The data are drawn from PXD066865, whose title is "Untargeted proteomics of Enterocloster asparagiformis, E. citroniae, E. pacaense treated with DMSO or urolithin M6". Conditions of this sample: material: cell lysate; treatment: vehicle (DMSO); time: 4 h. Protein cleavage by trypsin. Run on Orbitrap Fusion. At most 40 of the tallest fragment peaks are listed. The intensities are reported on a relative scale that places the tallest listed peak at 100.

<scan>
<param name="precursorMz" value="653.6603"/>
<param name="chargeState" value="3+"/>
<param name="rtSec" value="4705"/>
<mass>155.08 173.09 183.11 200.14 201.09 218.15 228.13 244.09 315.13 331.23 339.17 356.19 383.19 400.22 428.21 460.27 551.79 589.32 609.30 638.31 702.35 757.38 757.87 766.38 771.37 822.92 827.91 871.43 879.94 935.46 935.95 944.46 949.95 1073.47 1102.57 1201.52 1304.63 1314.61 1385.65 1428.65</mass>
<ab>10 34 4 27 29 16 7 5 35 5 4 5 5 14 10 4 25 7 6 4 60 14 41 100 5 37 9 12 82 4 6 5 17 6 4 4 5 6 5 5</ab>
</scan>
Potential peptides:
#1 AENIQVSDERLDEEIAK: 0.99
Modifications: none | Elemental formula: C81H135N23O33 | Calculated mass: 1957.9593 Da | Error: -0.1 ppm | Matched intensity: 86% | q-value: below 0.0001 | Taxon: Enterocloster citroniae | Order not shown by the fragments: A1-E2, E9-D12, A16-K17
Peak labels: 173.09 (a2), 200.14 (y2-H2O), 201.09 (b2), 218.15 (y2), 228.13 (int. NI), 244.09 (int. EN), 315.13 (b3), 331.23 (y3), 356.19 (int. NIQ), 400.22 (a4), 428.21 (b4), 460.27 (y4), 551.79 (y9^2), 589.32 (y5), 609.30 (y10^2), 638.31 (b6-NH3), 702.35 (y12^2), 757.38 (y13-H2O^2), 757.87 (y13-NH3^2), 766.38 (y13^2), 822.92 (y14^2), 879.94 (y15^2), 935.46 (y16-H2O^2), 935.95 (y16-NH3^2), 1102.57 (y9), 1304.63 (y11)